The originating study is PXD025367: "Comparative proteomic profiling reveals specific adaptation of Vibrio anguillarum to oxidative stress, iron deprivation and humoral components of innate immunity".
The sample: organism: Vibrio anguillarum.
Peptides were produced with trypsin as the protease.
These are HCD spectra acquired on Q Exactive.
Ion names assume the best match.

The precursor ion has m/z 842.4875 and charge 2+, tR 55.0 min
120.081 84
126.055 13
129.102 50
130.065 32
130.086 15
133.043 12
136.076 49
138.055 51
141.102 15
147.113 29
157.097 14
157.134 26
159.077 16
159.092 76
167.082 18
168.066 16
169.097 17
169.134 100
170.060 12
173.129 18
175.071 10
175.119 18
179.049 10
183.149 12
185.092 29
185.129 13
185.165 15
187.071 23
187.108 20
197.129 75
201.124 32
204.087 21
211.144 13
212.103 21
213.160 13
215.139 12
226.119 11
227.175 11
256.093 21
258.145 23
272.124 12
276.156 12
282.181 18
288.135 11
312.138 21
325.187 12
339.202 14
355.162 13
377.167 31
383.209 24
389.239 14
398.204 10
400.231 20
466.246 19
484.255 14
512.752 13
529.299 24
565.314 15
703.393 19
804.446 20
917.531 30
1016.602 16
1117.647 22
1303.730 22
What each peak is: 147.11 [y1]; 276.16 [y2]; 389.24 [y3]; 703.39 [y6]; 804.45 [y7]; 917.53 [y8]; 1016.60 [y9]; 1117.65 [y10]; 1303.73 [y11]; 185.13 [b2]; 282.18 [b3]; 129.10 [y1-H2O]; 130.09 [y1-NH3]; 258.15 [y2-H2O]; 157.13 [a2]; 383.21 [int PVW]; 484.26 [int PVWT]; 159.09 [immonium W]
Candidate peptides: {"AIPVWTVITNSIIEK": "99%"}
Modifications: none; Formula: C79H130N18O22; Calculated mass: 1682.9607 Da; Matched intensity: 30%; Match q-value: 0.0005